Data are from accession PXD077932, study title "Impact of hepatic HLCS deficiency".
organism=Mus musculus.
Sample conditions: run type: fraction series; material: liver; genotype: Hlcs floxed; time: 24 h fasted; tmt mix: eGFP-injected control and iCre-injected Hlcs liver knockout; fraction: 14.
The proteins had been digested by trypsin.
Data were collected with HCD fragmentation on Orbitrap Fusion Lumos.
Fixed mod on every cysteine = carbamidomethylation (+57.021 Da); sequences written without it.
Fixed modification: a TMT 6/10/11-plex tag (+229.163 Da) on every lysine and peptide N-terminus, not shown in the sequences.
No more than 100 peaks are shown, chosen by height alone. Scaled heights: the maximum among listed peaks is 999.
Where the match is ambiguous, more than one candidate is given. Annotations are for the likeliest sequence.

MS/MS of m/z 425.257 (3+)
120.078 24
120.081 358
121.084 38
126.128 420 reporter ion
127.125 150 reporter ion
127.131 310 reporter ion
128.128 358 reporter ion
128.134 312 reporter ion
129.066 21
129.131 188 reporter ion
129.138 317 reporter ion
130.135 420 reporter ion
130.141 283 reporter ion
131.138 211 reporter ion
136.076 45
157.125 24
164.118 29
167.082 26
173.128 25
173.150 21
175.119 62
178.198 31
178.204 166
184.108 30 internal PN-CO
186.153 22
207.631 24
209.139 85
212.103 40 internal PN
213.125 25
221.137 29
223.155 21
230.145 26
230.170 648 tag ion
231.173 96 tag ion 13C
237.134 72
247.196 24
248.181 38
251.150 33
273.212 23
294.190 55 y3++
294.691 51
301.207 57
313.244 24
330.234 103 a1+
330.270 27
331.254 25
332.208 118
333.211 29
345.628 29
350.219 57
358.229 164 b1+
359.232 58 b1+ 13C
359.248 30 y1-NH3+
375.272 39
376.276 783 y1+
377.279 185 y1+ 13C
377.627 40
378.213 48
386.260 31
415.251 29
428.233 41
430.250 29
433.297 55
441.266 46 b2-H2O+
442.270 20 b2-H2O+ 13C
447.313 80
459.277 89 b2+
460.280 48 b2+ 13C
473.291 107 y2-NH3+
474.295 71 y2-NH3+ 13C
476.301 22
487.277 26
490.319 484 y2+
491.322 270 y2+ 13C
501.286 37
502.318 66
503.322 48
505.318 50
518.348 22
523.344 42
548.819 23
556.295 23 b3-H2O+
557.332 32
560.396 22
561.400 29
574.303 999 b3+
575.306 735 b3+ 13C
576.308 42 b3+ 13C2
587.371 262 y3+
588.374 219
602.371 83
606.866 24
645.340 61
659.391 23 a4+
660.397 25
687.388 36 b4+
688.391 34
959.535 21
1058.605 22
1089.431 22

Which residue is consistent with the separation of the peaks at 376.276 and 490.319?
Here the gap is 114.043, a match for asparagine (N) with its residue mass of 114.043.

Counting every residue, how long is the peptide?
7 residues.

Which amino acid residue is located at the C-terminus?
It is lysine (K).

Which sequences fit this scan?
* QTDIPNK	99%

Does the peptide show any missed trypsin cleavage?
No missed sites.